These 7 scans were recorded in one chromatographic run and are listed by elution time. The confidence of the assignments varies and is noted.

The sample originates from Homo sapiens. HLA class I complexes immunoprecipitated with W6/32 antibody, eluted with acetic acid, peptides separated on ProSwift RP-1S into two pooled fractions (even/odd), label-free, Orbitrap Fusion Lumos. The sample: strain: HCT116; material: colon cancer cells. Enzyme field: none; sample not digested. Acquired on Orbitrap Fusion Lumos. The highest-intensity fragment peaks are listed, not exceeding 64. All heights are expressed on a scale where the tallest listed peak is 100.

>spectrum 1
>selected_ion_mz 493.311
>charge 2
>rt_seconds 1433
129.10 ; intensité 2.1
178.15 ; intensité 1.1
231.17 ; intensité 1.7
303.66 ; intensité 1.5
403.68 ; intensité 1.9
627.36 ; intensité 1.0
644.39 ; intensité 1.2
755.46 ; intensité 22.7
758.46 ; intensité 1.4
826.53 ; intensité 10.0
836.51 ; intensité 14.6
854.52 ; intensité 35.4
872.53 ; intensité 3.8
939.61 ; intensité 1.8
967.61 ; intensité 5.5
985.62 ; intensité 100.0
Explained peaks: 231.17 y2; 627.36 b6; 755.46 b7; 826.53 a8; 836.51 b8-H2O; 854.52 b8; 985.62 prec
Likeliest peptide: VREKGGKVL - tentative or LRQTAGKVL - tentative
Another sequence also explains some of the peaks.

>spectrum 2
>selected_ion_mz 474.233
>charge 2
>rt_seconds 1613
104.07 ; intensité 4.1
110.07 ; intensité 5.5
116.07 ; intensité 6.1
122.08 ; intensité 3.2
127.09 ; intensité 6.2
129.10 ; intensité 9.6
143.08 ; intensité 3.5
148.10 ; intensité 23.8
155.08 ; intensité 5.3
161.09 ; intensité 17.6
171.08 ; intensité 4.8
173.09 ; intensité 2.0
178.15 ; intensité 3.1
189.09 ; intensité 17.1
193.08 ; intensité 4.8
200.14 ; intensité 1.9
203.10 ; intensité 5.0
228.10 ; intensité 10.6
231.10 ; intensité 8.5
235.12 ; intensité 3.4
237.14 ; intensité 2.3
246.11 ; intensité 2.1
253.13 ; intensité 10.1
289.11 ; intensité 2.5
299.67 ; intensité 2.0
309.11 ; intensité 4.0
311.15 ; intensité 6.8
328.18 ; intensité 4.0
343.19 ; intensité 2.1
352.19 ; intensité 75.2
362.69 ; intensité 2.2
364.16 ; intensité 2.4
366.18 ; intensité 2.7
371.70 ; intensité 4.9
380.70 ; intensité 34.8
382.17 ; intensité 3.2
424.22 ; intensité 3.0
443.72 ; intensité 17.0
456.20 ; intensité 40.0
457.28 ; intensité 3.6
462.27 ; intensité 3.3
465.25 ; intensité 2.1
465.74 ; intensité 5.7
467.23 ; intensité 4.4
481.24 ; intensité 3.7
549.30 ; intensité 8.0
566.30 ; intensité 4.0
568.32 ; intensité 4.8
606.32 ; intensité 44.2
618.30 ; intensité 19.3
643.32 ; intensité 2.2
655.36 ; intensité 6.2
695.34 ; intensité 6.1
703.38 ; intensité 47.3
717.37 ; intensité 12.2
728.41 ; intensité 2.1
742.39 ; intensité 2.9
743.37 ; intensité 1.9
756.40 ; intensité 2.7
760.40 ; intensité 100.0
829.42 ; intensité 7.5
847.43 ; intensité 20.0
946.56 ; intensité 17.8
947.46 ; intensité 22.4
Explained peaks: 110.07 immonium H; 203.10 a2; 231.10 b2; 235.12 y2-H2O; 253.13 y2; 364.16 y3-H2O; 382.17 y3; 467.23 b4; 481.24 y4; 566.30 b5; 618.30 y5; 695.34 b6; 717.37 y6; 947.46 prec
Likeliest peptide: TEVHVEPH - fairly confident
Organism: Homo sapiens
Looks chimeric with: TSGPGSRISS, 2+, precursor 474.74. Ions: 189.09 b2; 193.08 y2; 246.11 b3; 462.27 y4; 549.30 y5; 606.32 y6; 643.32 b7; 703.38 y7; 756.40 b8; 760.40 y8; 847.43 y9

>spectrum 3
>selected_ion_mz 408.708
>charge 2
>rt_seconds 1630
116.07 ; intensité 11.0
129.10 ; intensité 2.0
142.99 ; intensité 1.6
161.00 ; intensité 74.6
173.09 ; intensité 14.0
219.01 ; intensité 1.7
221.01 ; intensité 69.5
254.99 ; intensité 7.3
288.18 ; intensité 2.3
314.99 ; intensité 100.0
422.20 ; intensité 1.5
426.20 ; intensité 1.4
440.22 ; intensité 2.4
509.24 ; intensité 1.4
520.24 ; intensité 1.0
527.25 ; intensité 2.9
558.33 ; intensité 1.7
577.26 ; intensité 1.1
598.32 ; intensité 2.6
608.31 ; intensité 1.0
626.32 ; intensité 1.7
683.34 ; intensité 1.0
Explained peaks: 116.07 y1; 173.09 y2; 440.22 b4-H2O; 527.25 b5-H2O; 558.33 y6; 626.32 b6-H2O; 683.34 b7-H2O
Likeliest peptide: EEKASVGP - fairly confident
Organism: Homo sapiens

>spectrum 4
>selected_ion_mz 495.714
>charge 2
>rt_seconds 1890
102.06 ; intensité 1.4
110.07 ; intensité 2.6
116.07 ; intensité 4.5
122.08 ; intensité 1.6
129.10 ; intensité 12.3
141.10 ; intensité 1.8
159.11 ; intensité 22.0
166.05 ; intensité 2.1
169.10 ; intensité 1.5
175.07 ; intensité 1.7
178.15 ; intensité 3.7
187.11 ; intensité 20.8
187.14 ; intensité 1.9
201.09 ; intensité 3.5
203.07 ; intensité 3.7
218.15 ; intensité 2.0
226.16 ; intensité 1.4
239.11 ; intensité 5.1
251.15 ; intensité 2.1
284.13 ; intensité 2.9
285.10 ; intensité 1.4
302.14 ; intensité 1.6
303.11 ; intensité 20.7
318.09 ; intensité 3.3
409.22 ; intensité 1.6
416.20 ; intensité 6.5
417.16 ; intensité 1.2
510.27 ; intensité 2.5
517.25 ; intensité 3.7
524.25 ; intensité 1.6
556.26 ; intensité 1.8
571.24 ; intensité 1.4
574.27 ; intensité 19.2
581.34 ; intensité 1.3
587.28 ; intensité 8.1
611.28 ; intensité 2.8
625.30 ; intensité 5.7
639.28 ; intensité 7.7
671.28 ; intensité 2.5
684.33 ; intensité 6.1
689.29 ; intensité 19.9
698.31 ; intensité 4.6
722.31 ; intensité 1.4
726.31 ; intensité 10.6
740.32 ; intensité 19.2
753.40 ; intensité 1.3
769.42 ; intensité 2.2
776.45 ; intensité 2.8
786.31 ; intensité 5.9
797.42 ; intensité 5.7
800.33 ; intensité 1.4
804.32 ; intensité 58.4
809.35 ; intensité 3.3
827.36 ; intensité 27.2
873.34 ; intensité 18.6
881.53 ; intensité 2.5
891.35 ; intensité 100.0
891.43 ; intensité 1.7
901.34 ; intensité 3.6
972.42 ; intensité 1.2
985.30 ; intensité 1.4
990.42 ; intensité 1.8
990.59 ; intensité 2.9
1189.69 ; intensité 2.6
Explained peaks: 102.06 y1-CH4SO; 110.07 immonium H; 159.11 a2; 166.05 y1; 169.10 b2-H2O; 175.07 internal SD-CO; 187.11 b2; 203.07 internal SD; 239.11 y2-CH4SO; 251.15 internal LH; 284.13 b3-H2O; 285.10 y2-H2O; 302.14 b3; 303.11 y2; 318.09 internal SDD; 409.22 internal GTLH; 416.20 y3; 417.16 b4; 510.27 y5-CH4SO; 517.25 y4; 556.26 y5-H2O; 574.27 y5; 625.30 y6-CH4SO; 671.28 y6-H2O; 689.29 y6; 740.32 y7-CH4SO; 786.31 y7-H2O; 804.32 y7; 827.36 y8-CH4SO; 873.34 y8-H2O; 891.35 y8; 990.42 prec
Likeliest peptide: VSDDGTLHM[Oxidation] - confident
Organism: Homo sapiens

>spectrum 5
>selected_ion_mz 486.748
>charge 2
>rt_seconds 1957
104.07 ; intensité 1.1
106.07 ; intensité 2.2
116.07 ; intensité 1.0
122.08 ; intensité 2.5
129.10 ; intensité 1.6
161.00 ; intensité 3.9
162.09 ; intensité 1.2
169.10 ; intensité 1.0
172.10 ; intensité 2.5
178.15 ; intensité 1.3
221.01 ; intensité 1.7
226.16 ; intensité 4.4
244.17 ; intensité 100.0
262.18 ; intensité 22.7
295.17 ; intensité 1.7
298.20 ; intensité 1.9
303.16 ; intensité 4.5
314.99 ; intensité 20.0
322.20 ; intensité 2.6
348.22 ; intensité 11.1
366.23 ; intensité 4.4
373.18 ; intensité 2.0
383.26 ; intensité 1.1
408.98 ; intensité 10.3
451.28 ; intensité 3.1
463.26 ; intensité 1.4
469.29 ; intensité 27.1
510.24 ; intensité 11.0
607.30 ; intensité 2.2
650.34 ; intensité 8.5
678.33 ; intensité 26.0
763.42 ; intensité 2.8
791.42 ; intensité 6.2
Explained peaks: 295.17 y2; 373.18 b3; 463.26 y4; 510.24 b4; 607.30 b5; 650.34 a6; 678.33 b6; 763.42 a7; 791.42 b7
Likeliest peptide: RTDHPALY - confident
Organism: Homo sapiens

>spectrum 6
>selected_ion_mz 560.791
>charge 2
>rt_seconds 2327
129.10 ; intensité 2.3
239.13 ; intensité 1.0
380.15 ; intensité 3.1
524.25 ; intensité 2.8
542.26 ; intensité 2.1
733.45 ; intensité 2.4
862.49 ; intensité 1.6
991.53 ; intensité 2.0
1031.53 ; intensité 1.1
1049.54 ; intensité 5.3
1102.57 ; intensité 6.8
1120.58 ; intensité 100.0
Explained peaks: 733.45 y6; 862.49 y7; 991.53 y8; 1031.53 b8; 1120.58 prec
Likeliest peptide: EEEFRRLAA - fairly confident
Organism: Homo sapiens

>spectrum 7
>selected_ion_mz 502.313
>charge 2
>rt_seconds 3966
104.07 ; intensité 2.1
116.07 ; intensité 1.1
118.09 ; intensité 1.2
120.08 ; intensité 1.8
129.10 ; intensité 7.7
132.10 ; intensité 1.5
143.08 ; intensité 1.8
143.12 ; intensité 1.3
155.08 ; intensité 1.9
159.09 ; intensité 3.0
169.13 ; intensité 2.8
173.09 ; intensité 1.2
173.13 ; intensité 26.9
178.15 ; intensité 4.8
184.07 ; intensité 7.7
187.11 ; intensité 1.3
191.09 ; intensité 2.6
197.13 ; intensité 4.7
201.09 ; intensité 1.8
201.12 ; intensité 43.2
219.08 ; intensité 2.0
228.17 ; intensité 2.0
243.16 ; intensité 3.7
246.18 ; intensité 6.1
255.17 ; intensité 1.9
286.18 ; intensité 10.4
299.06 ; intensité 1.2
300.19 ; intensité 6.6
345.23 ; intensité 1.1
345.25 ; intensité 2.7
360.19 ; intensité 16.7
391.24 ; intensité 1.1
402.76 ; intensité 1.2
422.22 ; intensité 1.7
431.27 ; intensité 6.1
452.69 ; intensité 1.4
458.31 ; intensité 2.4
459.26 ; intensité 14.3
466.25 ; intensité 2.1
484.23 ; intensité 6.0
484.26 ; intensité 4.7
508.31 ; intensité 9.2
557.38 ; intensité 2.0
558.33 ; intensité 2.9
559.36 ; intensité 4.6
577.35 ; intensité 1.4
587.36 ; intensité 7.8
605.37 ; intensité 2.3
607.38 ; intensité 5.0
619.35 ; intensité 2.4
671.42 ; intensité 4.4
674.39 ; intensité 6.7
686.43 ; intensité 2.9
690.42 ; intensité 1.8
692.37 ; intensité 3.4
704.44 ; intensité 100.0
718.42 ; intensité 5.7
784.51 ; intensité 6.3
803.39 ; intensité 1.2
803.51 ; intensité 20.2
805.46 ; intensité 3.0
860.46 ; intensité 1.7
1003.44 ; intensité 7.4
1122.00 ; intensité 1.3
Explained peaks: 118.09 y1; 169.13 internal VP-CO; 173.13 a2; 197.13 internal VP; 201.12 b2; 228.17 y2-H2O; 246.18 y2; 300.19 b3; 345.25 y3; 360.19 internal PVY; 391.24 internal YVK; 459.26 internal VPVY; 508.31 y4; 587.36 internal PVYVK; 607.38 y5; 704.44 y6; 803.51 y7
Likeliest peptide: SLVPVYVKV - confident
Organism: Homo sapiens